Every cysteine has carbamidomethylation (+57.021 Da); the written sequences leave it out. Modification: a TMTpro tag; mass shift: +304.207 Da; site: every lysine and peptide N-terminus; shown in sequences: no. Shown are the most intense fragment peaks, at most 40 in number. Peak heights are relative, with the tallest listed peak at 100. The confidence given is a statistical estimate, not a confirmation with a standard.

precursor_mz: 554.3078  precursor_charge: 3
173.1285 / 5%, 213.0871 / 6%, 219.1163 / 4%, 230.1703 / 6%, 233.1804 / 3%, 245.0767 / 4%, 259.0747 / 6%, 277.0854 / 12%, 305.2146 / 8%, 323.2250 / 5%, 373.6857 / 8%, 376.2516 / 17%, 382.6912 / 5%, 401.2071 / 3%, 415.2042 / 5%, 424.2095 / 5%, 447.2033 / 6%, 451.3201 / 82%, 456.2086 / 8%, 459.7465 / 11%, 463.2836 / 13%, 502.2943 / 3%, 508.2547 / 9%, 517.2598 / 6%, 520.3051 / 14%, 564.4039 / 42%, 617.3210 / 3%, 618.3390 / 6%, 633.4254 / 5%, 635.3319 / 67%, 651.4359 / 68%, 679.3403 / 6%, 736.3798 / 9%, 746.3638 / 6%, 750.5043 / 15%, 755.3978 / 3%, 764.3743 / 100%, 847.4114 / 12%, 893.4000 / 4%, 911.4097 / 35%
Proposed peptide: ASGDEM(+15.99)VSLK
Chance of being right: 99%
Could also be: none close
Mods: oxidation on M6; Molecular formula: C58[13C]14H123N13[15N]4O24S; Precursor mass error: +1.0 ppm; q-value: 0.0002; From protein: Heat shock protein HSP 90-alpha (Hsp90aa1, P07901); Location: 470-479; Species: Mus musculus; Neutral mass: 1659.902 Da; Order not shown by the fragments: none
Peak labels:
173.1285 / 5% (none), 213.0871 / 6% (none), 219.1163 / 4% (none), 230.1703 / 6% (none), 233.1804 / 3% (none), 245.0767 / 4% (int. DE), 259.0747 / 6% (int. EM(+15.99)-H2O), 277.0854 / 12% (int. EM(+15.99)), 305.2146 / 8% (tag ion), 323.2250 / 5% (none), 373.6857 / 8% (none), 376.2516 / 17% (b1), 382.6912 / 5% (none), 401.2071 / 3% (none), 415.2042 / 5% (none), 424.2095 / 5% (none), 447.2033 / 6% (none), 451.3201 / 82% (y1), 456.2086 / 8% (none), 459.7465 / 11% (none), 463.2836 / 13% (b2), 502.2943 / 3% (b3-H2O), 508.2547 / 9% (none), 517.2598 / 6% (none), 520.3051 / 14% (b3), 564.4039 / 42% (y2), 617.3210 / 3% (b4-H2O), 618.3390 / 6% (none), 633.4254 / 5% (y3-H2O), 635.3319 / 67% (b4), 651.4359 / 68% (y3), 679.3403 / 6% (none), 736.3798 / 9% (a5), 746.3638 / 6% (b5-H2O), 750.5043 / 15% (y4), 755.3978 / 3% (none), 764.3743 / 100% (b5), 847.4114 / 12% (b6-CH4SO), 893.4000 / 4% (b6-H2O), 911.4097 / 35% (b6)

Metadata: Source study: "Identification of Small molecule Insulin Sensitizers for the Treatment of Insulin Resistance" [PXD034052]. Sample: Mus musculus. Conditions of this sample: multiplex: pooled TMTpro-16plex channels of mixed experimental conditions. Digest: trypsin. The measurements used Orbitrap Eclipse as the mass spectrometer and HCD for fragmentation.